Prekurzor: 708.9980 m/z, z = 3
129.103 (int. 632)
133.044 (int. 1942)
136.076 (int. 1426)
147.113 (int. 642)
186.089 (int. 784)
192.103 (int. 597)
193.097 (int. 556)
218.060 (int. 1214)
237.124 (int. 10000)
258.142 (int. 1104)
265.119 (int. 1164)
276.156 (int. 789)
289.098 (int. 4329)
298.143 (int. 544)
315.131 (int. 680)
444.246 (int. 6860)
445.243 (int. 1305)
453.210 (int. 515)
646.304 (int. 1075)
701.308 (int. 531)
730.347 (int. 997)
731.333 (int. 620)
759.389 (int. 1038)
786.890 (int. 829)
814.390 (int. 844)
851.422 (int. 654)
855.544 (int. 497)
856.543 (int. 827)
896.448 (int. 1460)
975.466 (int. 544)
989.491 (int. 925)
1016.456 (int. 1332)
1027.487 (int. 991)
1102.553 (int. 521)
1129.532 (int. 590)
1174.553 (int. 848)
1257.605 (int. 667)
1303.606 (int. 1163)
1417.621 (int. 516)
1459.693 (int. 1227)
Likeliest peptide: TYC[Carbamidomethyl]GAIGVEFMHISDPAEK (99%)
Chemical formula: C93H141N23O30S2
Precursor mass error: +3.1 ppm
Matched intensity: 77%
Cleavages seen: 12 of 18
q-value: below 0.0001
Species: Brucella abortus
Ions assigned:
- a2, 237.124
- y4, 444.246
- internal C[Carbamidomethyl]GA, 289.098
- imm. C(cam), 133.044
- y8, 896.448
- imm. Y, 136.076
- y13, 1459.693
- internal C[Carbamidomethyl]G, 218.060
- b2, 265.119
- y11, 1303.606
- y2-18, 258.142
- y6, 646.304
- y7, 759.389
- y13(2+), 730.347
- y9, 1027.487
- y10, 1174.553
- y14(2+), 786.890
- y2, 276.156
- y1, 147.113
- y1-18, 129.103
- b13-18(2+), 731.333
- internal PAE, 298.143
- internal HISD, 453.210

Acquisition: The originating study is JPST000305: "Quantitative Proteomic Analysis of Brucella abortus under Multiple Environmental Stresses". The material is from Brucella abortus. Sample details: strain: 104-M; material: cells. Proteins were proteolysed with trypsin. Tandem mass spectra were obtained on Q Exactive.